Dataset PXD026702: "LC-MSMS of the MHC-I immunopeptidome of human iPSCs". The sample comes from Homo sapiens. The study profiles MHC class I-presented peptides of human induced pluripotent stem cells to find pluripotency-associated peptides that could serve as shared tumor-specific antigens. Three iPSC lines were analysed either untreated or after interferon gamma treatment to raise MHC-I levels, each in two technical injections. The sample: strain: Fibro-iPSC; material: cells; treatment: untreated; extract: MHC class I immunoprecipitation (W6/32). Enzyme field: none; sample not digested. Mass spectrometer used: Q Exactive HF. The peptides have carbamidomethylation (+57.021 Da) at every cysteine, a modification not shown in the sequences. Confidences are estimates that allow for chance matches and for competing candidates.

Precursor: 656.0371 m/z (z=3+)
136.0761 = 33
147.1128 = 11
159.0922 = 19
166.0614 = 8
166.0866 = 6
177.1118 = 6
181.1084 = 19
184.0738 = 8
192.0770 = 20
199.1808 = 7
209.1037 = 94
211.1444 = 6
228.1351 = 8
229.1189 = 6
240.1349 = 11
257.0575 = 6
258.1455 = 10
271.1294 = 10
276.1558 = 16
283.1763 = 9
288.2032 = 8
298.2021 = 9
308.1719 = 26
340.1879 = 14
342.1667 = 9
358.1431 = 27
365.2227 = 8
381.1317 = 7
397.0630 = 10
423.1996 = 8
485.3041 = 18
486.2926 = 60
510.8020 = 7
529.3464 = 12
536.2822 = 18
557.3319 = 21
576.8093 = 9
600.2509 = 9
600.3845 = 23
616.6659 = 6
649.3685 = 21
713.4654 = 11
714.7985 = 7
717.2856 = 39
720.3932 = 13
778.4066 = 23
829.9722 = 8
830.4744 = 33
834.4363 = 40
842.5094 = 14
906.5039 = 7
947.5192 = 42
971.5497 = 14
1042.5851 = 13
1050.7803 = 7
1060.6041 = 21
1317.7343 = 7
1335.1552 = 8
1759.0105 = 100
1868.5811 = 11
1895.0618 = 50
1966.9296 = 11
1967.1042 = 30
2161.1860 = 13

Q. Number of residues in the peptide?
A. It contains 17 residues.

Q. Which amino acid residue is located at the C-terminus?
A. Lysine [K].

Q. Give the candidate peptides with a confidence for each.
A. AHVDLIEKLLNYAPLEK
Chance of being right: 99%

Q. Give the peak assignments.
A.
b2+	209.1037
y4+	486.2926
y16+	1895.0618
y8+	947.5192
y7+	834.4363
Y immonium	136.0761
b3+	308.1719
b7+	778.4066
y5+	557.3319
b6+	649.3685
y9+	1060.6041
a2+	181.1084
b5+	536.2822
y2+	276.1558
int PLE	340.1879
y9-H2O+	1042.5851
y6+	720.3932
y1+	147.1128
y2-H2O+	258.1455
y14++	829.9722
int LN	228.1351
b4+	423.1996
y11+	1317.7343
b8+	906.5039
int PL	211.1444
int DL	229.1189

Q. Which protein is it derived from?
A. DNA-directed RNA polymerases I, II, and III subunit RPABC5 (POLR2L, P62875), residues 51 to 67.

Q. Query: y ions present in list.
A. y1, y2, y4, y5, y6, y7, y8, y9, y11, y14 and y16.